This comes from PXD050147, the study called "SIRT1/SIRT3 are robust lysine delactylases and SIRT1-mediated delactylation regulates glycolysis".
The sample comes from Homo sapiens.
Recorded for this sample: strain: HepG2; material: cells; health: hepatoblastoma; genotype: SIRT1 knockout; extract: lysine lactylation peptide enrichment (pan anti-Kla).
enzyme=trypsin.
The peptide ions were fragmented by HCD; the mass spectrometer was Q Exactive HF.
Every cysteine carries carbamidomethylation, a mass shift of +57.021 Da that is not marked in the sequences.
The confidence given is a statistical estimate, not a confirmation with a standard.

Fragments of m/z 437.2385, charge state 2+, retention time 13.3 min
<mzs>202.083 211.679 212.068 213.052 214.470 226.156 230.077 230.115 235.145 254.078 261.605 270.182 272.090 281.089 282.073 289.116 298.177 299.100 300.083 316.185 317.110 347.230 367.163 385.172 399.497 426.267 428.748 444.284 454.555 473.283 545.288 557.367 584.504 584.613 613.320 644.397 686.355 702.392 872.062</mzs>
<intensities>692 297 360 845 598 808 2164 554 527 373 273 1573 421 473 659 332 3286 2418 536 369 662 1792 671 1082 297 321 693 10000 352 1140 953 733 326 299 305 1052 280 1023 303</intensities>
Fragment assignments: 202.083 a2; 212.068 b2-H2O; 213.052 b2-NH3; 230.077 b2; 270.182 internal PK[Lactyl]-CO; 289.116 a3; 298.177 internal PK[Lactyl]; 299.100 b3-H2O; 300.083 b3-NH3; 317.110 b3; 347.230 y2; 444.284 y3; 557.367 y4; 644.397 y5
Shortlist:
1. DNSLPK[Lactyl]K (confidence 0.70)
2. DNSLPKK[Lactyl] (confidence 0.20)
The doubt is over which residue is modified.
Taxon: Homo sapiens
Measured neutral mass: 872.462 Da